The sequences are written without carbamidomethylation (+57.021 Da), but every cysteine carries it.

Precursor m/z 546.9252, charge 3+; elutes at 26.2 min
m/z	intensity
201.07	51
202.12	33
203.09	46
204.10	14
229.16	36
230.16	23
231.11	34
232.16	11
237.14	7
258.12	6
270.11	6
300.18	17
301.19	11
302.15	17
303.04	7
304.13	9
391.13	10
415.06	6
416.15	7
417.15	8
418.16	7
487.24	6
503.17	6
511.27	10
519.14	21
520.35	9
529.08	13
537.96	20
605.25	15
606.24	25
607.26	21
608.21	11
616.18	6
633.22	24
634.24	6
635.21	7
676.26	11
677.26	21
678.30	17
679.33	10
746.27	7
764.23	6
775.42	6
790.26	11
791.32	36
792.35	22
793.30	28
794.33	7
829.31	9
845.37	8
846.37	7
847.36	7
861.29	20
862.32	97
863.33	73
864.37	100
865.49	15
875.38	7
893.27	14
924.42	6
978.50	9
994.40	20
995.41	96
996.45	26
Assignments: y2 304.13, y3 391.13, y4 519.14, y5 633.22, b2 258.12, b5 635.21, b6 764.23, b7 893.27, y5 iso1 634.24
Call: KETFEEEINQSER (prob. 90%)
Molecular formula: C68H107N19O28
Mass error: +0.3 ppm
Explained intensity: 8%
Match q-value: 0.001
Measured neutral mass: 1637.754 Da

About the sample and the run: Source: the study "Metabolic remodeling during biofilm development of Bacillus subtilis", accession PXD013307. The analysed material came from Bacillus subtilis subsp. subtilis NCIB 3610 = ATCC 6051 = DSM 10. Sample conditions: strain: NCIB 3610; material: pellicle biofilm cells; time: 32 h. The peptides come from proteins digested with trypsin. The fragments were produced by HCD. Fragment tolerance: 0.5 m/z.